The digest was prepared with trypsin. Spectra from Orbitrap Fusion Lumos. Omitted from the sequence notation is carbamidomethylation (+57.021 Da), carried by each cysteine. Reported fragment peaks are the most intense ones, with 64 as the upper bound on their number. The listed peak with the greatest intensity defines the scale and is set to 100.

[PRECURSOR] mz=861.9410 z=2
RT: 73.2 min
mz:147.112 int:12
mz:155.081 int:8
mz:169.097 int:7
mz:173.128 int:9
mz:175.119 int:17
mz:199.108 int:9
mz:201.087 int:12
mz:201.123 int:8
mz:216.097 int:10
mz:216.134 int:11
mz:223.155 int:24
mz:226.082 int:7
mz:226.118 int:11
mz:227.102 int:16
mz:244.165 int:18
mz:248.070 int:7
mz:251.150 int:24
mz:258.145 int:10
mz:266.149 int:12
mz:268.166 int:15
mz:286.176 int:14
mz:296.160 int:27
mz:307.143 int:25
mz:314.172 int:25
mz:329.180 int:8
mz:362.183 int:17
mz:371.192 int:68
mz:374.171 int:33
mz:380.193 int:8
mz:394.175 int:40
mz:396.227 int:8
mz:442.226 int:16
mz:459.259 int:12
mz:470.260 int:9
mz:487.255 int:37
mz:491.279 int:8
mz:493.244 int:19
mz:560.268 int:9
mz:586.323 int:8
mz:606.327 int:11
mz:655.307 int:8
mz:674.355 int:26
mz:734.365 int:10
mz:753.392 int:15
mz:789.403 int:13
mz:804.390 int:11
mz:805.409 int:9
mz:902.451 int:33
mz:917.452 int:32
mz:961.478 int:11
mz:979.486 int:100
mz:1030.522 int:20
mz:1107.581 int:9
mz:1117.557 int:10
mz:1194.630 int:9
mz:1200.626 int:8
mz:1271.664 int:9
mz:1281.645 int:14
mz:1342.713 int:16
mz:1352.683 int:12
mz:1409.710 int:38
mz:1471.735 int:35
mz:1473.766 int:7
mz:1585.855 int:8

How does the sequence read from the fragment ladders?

The uncharged mass of the precursor at m/z 861.9410 (2+) is 1721.867 Da.

y series, C-terminal residue first, counted from water plus a proton (19.018):
y1 147.112: +128.094 = K
y2 307.143: +160.031 = C(+57.02)
y3 394.175: +87.032 = S
y4 493.244: +99.069 = V
y5 606.327: +113.083 = L/I
y6 753.392: +147.065 = F
y8 979.486: +226.094 = possibly E + P
y9 1107.581: +128.095 = K
y10 1194.630: +87.049 = S
y11 1281.645: +87.015 = S
y12 1352.683: +71.038 = A
y13 1409.710: +57.027 = G
Between the last y ion and the whole peptide (MH+): 313.16 = residues left unassigned

b ladder (N-terminus first), start = proton (1.007):
b2 201.087: +200.080 = possibly A + E
b3 314.172: +113.085 = L/I
b4 371.192: +57.020 = G
b5 442.226: +71.034 = A
b? 1117.557: +675.331 = residues left unassigned

These steps get as far as [gap 200.080]LGASSK[gap 226.094]FLVSCK, leaving the gaps open. Leu and Ile weigh the same, so both are written L.

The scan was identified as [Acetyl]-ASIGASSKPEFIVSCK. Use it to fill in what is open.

Gap 200.080 -> [Acetyl]-AS (200.080)
Gap 226.094 -> PE (226.095)
The peptide's calculated mass is 1721.866 Da.

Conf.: near certain
Interpreted peaks: [(147.112, "y1"), (173.128, "internal SI-CO"), (199.108, "internal PE-CO"), (201.087, "b2"), (201.123, "internal SI"), (216.097, "internal GAS"), (216.134, "internal SK"), (227.102, "internal PE"), (248.070, "internal SC"), (258.145, "internal SIG"), (286.176, "a3"), (296.160, "b3-H2O"), (307.143, "y2"), (314.172, "b3"), (329.180, "internal SIGA"), (371.192, "b4"), (374.171, "internal PEF"), (394.175, "y3"), (442.226, "b5"), (487.255, "internal PEFI"), (493.244, "y4"), (586.323, "internal PEFIV"), (606.327, "y5"), (753.392, "y6"), (805.409, "y15^2"), (961.478, "y8-H2O"), (979.486, "y8"), (1107.581, "y9"), (1117.557, "b11"), (1194.630, "y10"), (1281.645, "y11"), (1352.683, "y12"), (1409.710, "y13")]